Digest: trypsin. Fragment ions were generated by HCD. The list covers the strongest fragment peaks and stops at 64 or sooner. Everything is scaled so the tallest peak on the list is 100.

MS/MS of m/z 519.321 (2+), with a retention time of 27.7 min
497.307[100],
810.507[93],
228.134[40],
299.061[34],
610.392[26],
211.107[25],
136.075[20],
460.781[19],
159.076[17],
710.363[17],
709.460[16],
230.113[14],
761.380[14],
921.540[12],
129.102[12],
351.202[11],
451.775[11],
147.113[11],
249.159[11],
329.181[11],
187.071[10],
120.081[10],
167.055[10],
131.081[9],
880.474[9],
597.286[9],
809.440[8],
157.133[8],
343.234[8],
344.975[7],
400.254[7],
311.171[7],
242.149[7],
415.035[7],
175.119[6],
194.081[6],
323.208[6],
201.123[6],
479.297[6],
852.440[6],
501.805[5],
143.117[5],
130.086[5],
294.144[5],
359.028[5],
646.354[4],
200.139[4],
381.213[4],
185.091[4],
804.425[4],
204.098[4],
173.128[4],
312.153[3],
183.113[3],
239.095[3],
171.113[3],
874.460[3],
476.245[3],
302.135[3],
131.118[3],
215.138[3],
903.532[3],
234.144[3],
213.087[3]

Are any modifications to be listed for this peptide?
No reportable modification.

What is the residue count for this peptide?
10 residues.

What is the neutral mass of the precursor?
Applying (m/z − 1.00728) × 2 yields 1036.627 Da.

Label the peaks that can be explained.
y1 +K 147.113, y3 +PV 343.234, y4 +G 400.254, y5 +P 497.307, y5^2+ 249.159, y6 +L 610.392, y7 +V 709.460, y8 +T 810.507, b2 +VQ 228.134, b3 +T 329.181, y1-18 129.102, y1-17 130.086, y9-17 921.540, y9-18^2+ 460.781, b2-17 211.107, b3-18 311.171, b3-17 312.153, a2 200.139, int. TV-28 173.128, int. TV-18 183.113, int. TV 201.123, int. QT 230.113, int. PGPV 351.202

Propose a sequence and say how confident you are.
VQTVLPGPVK
Confidence in the match: 99%
Further peaks fit a co-eluting peptide: YLDGLTAER [z=2] - y1 175.119, y4 476.245, y6 646.354, y7 761.380, y8 874.460